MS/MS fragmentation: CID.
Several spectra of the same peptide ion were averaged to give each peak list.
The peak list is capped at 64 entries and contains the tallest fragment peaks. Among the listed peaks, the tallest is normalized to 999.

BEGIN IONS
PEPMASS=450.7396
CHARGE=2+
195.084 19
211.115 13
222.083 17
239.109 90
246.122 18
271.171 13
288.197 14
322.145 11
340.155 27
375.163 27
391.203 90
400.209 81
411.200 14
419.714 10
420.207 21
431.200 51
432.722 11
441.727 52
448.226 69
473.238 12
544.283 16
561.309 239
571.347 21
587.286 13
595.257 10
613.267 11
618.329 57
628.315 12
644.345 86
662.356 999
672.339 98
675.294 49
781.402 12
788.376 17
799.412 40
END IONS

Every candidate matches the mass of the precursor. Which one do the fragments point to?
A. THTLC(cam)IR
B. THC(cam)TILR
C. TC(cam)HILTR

Final answer: A, THTLC(cam)IR.

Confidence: 0.99
Ion assignments:
| m/z | ion |
|---|---|
| 662.356 | y5 |
| 561.309 | y4 |
| 239.109 | b2 |
| 391.203 | y6-H2O(2+) |
| 644.345 | y5-H2O |
| 400.209 | y6(2+) |
| 448.226 | y3 |
| 441.727 | prec-H2O(2+) |
| 431.200 | y3-NH3 |
| 799.412 | y6 |
| 340.155 | b3 |
| 375.163 | internal-TLC(cam) |
| 544.283 | y4-NH3 |
| 288.197 | y2 |
| 271.171 | y2-NH3 |
| 211.115 | a2 |
| 781.402 | y6-H2O |
| 613.267 | b5 |
| 322.145 | b3-H2O |
| 595.257 | b5-H2O |